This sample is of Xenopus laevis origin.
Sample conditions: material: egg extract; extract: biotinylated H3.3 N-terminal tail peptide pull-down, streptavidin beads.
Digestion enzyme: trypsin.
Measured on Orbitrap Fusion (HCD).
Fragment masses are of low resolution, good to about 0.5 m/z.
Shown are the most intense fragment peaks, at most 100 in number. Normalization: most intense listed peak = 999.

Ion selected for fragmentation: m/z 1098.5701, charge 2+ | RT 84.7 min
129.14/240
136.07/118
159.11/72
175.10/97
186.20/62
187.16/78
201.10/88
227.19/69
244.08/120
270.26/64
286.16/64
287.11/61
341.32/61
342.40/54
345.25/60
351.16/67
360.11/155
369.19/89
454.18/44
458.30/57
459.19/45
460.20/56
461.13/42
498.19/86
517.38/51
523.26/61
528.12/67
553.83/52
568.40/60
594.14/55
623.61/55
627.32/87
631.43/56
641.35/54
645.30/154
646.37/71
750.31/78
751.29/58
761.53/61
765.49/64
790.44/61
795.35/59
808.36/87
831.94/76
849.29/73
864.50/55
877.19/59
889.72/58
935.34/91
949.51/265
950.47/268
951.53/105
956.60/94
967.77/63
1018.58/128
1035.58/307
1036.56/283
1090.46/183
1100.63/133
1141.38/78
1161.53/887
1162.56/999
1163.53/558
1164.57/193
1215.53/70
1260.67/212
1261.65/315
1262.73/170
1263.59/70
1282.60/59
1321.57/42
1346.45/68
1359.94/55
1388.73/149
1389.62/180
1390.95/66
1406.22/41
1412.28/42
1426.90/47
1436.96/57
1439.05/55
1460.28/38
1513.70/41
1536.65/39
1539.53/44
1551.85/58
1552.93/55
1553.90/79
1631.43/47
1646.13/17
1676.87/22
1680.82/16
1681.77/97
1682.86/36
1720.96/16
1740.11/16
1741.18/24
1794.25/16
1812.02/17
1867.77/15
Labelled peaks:
136.07	immonium Y
159.11	a2
175.10	y1
187.16	b2
286.16	b3
345.25	y3
369.19	b4-H2O
458.30	y4
498.19	b5-H2O
627.32	b6-H2O
645.30	b6
646.37	b6 13C
761.53	y7
790.44	b7-H2O
808.36	b7
949.51	y9
1018.58	b9-NH3
1035.58	b9
1090.46	precursor-NH3 2+
1161.53	y11
1260.67	y12
1388.73	y13
1551.85	y14
1552.93	y14 13C
1680.82	y15
1720.96	b16-H2O
Call: SVVTEEYKVPDGMVGFIIGR
ID confidence: 0.99
Modified residues: none
Chemical formula: C99H158N24O30S
Monoisotopic mass: 2195.1296 Da
Matched intensity: 33%
Bond coverage: 12 of 19
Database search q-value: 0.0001
Source protein: Far upstream element-binding protein 1 (fubp1.L, Q6IRB9)
Protein positions: 87-106
Observed mass: 2195.126 Da